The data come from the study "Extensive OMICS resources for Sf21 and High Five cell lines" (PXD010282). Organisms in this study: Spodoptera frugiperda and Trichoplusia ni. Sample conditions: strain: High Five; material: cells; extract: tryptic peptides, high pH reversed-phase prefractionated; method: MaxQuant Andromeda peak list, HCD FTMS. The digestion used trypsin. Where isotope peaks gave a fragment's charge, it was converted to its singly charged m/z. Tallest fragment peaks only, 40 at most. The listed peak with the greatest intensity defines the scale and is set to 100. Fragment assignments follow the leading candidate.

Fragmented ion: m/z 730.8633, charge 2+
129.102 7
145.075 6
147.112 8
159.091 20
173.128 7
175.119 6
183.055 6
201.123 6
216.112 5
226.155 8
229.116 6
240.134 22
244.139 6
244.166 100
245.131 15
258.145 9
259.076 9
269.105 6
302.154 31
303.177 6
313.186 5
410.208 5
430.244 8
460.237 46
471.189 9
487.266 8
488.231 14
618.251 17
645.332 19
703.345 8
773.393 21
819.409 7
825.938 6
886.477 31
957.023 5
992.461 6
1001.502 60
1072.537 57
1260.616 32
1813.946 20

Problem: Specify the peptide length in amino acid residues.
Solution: 13 amino acid residues.

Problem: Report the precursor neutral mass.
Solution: Multiplying (m/z − 1.00728) by 2 gives a neutral mass of 1459.712 Da.

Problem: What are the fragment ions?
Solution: y1 (175.119), y2 (303.177), y5 (645.332), y6 (773.393), y7 (886.477), y8 (1001.502), y9 (1072.537), b2 (201.123), b3 (258.145), b3-H2O (240.134), a2 (173.128), internal DL (229.116)

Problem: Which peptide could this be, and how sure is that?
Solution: LSGMADLQNEVQR 0.99